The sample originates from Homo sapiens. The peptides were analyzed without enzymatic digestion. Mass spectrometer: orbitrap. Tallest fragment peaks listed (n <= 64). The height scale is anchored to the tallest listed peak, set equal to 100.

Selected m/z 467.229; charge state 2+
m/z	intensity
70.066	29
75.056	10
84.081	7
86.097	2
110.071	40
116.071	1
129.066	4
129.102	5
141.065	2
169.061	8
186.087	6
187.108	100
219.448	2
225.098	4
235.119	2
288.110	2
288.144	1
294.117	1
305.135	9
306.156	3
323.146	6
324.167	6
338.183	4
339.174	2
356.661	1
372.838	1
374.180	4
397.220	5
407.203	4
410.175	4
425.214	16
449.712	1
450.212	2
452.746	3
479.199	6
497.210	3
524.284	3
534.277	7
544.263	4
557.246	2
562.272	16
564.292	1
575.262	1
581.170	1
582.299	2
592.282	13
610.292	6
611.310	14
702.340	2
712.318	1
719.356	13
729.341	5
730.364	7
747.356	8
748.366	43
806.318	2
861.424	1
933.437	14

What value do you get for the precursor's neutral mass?
Applying (m/z − 1.00728) × 2 yields 932.443 Da.

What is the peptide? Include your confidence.
GQHSSIHPA, 99%

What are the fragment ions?
187.11 -> y2, 748.37 -> y7, 110.07 -> H immonium, 70.07 -> P immonium, 425.21 -> int HSSI, 611.31 -> y6, 592.28 -> b6-H2O, 719.36 -> a7, 305.14 -> b3-H2O, 169.06 -> b2-NH3, 747.36 -> b7, 730.36 -> y7-H2O, 323.15 -> b3, 324.17 -> y3, 610.29 -> b6, 186.09 -> b2, 479.20 -> b5-H2O, 729.34 -> b7-H2O, 374.18 -> b7²⁺, 410.18 -> b4, 338.18 -> int SIH, 225.10 -> int HS, 497.21 -> b5, 306.16 -> y6²⁺, 524.28 -> y5, 582.30 -> a6, 235.12 -> int HP, 86.10 -> L/I immonium

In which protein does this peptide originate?
Nucleoside diphosphate kinase, mitochondrial (NME4, O00746), residues 179 to 187.

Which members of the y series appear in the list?
y2, y3, y5, y6 and y7.

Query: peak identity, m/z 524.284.
You are looking at y5 at m/z 524.284, which corresponds to the last 5 residues (SIHPA), charge 1+.

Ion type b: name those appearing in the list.
b2, b3, b4, b5, b6 and b7.